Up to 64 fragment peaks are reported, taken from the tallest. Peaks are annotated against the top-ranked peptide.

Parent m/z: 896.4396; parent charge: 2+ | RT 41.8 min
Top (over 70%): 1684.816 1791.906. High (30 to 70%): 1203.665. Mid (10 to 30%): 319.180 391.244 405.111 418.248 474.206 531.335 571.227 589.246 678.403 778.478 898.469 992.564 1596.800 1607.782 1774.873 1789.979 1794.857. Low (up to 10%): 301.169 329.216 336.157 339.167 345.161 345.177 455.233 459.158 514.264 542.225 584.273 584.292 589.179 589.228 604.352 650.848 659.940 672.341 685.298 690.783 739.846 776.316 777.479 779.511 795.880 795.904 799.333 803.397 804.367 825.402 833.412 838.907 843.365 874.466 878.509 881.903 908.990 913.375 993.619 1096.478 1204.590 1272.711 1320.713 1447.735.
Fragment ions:
319.180	y3
418.248	y4
531.335	y5
678.403	y6
777.479	y7
878.509	y8
992.564	y9
1203.665	y11
1447.735	y13
1607.782	y14
804.367	y14^2
345.161	b3
474.206	b4
589.228	b5
301.169	y3-H2O
650.848	y12-H2O^2
795.880	y14-NH3^2
571.227	b5-H2O
1096.478	b10-H2O
405.111	internal C(cam)ED
Suggested sequence: ALC(cam)EDPNNTVFIVSGR (high)
Modified residues: carbamidomethylation on C3
Formula: C76H122N22O26S
Precursor error: +1.4 ppm
Share of listed intensity explained: 39%
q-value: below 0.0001
Measured neutral mass: 1790.865 Da
Residues the ladder does not order: A1-L2, P6-N7, S14-R16

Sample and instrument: The analysed material came from Arabidopsis thaliana. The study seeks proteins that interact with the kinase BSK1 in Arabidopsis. Digestion of the proteins employed trypsin. Instrument: timsTOF Pro, CID.